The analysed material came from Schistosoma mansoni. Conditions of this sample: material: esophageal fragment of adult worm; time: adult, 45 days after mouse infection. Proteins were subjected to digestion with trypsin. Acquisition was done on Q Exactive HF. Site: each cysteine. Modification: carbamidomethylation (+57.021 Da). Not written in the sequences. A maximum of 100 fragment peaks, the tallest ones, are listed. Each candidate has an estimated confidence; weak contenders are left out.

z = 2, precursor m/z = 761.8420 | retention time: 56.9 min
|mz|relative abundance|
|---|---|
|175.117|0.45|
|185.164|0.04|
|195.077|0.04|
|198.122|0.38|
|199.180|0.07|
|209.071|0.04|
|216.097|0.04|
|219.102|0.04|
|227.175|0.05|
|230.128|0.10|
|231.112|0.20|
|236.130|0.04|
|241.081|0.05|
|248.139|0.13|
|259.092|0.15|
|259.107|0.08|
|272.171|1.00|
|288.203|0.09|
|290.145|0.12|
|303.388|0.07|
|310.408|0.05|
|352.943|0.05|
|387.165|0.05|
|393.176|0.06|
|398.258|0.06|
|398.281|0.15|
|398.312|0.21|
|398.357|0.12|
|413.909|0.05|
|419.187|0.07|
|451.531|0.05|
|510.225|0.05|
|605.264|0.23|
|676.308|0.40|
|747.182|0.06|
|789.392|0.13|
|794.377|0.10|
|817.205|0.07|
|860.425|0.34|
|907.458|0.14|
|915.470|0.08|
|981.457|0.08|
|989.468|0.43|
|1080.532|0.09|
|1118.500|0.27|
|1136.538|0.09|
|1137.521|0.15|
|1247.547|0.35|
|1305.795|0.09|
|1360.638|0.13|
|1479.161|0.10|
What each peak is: 175.117 y1 +R, 290.145 y2 +D, 419.187 y3 +E, 605.264 y4 +W, 676.308 y5 +A, 789.392 y6 +L, 860.425 y7 +A, 989.468 y8 +E, 1118.500 y9 +E, 1247.547 y10 +E, 259.107 b2-NH3, 387.165 b3-H2O, 248.139 a2, 241.081 int EE-H2O, 259.092 int EE
Best match: QFEEEALAWEDR
How sure: near certain
Elemental formula: C67H95N17O24
Error: -2.7 ppm
Intensity explained: 43%
Measured neutral mass: 1521.669 Da